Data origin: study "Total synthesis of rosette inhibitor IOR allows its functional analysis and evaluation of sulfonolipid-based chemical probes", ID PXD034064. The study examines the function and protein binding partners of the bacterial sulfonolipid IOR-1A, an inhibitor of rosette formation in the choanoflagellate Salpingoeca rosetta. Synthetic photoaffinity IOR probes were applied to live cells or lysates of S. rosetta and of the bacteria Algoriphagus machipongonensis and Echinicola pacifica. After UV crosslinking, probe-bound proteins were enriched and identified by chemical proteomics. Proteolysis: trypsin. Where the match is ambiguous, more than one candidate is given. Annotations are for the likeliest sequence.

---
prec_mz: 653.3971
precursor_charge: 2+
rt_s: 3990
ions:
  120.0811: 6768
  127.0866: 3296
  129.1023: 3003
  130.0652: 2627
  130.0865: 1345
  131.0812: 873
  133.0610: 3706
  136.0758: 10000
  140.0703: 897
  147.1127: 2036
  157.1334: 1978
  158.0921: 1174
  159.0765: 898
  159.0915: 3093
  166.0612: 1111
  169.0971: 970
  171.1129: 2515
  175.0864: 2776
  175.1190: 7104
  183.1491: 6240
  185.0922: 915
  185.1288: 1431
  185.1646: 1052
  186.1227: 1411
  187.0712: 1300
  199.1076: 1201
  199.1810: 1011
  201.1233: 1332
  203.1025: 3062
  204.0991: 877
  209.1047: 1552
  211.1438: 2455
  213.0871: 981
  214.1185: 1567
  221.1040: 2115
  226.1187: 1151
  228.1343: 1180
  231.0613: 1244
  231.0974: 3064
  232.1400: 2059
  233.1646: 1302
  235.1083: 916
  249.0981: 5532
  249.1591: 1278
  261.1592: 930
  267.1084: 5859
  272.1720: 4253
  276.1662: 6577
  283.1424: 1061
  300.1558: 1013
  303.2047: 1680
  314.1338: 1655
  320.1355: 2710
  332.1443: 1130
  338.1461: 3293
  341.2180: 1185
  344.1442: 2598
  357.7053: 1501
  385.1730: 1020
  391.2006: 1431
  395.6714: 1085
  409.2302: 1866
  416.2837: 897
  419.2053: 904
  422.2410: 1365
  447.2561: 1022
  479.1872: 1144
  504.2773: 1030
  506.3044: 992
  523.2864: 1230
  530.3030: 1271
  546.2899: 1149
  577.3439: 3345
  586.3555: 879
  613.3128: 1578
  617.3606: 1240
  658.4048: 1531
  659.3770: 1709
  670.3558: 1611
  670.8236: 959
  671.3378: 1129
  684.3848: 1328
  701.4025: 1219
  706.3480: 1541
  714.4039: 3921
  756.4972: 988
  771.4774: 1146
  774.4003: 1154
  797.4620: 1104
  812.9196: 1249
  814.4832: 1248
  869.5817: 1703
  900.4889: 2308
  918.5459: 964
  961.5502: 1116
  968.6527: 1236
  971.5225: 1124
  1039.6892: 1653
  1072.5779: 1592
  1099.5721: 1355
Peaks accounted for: 147.11 -> y1 | 303.20 -> y3 | 416.28 -> y4 | 756.50 -> y7 | 869.58 -> y8 | 968.65 -> y9 | 1039.69 -> y10 | 267.11 -> b2 | 338.15 -> b3 | 129.10 -> y1-H2O | 130.09 -> y1-NH3 | 249.10 -> b2-H2O | 320.14 -> b3-H2O | 419.21 -> b4-H2O
Shortlist:
* Q(+0.98)HAVLINLLGVK (confidence 99%)
Elemental formula: C60H104N16O16 | Intensity explained: 17% | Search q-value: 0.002 | Protein match: Elongation factor 1 alpha long form (PTSG_02256, F2U1N5) | Taxon: Salpingoeca rosetta | Precursor neutral mass: 1304.780 Da | Residues whose order the peaks leave open: Q1-H2, I6-L8, G10-V11